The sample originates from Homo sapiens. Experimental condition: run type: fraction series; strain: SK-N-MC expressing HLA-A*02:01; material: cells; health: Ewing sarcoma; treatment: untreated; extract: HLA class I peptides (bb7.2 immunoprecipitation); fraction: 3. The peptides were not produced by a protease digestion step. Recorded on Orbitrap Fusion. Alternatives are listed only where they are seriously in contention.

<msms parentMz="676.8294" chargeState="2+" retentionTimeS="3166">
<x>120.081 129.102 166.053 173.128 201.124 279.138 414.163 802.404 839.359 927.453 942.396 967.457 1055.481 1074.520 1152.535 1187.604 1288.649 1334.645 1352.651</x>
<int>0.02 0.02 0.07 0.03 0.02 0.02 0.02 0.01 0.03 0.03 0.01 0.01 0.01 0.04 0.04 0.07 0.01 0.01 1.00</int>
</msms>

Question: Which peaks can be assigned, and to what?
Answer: {"166.05": "y1", "279.14": "y2", "839.36": "y8", "967.46": "y9", "1152.54": "y11", "201.12": "b2", "927.45": "b10", "1074.52": "b11", "1187.60": "b12", "173.13": "a2", "1352.65": "precursor", "414.16": "int PGGSD", "120.08": "immonium F"}

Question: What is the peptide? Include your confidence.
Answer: SLGQKPGGSDFLM(ox) - 99%

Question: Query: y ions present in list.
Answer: y1, y2, y8, y9 and y11.

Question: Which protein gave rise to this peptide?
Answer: Alpha-endosulfine (ENSA, O43768), residues 43 to 55.

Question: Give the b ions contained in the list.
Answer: b2, b10, b11 and b12.

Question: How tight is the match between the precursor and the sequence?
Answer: The calculated value is m/z 676.8294, and the resulting error is 0.0 ppm.